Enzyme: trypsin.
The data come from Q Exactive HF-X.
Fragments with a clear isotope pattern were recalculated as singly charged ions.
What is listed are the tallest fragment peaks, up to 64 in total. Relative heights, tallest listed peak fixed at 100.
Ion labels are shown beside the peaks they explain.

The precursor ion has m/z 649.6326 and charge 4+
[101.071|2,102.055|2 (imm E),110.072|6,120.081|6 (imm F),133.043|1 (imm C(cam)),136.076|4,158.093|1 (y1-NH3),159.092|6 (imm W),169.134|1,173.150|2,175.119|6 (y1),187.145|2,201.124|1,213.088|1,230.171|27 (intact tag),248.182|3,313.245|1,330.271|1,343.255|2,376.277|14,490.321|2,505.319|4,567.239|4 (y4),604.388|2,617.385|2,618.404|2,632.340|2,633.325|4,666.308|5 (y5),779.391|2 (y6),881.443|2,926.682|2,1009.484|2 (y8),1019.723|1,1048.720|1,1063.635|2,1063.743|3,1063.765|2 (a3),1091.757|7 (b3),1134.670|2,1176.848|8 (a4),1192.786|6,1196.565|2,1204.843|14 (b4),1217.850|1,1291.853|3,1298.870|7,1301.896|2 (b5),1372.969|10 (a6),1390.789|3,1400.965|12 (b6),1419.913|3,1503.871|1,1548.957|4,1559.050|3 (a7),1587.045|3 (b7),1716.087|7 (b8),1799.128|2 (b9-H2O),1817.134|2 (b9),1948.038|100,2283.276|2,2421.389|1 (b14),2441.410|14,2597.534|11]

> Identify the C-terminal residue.
That is arginine (R).

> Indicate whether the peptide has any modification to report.
Yes (a TMT 6/10/11-plex tag on the N-terminus, a TMT 6/10/11-plex tag on K1, a TMT 6/10/11-plex tag on K3 and carbamidomethylation on C12).

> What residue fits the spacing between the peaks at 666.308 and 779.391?
The step is 113.083; leucine or isoleucine (L/I) has residue mass 113.084 and matches it.

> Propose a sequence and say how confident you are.
(+229.16)-K(+229.16)FK(+229.16)LPVWETIVC(+57.02)TMR
Probability: 0.99
Not ruled out: none found

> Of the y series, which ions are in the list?
y1, y4, y5, y6 and y8.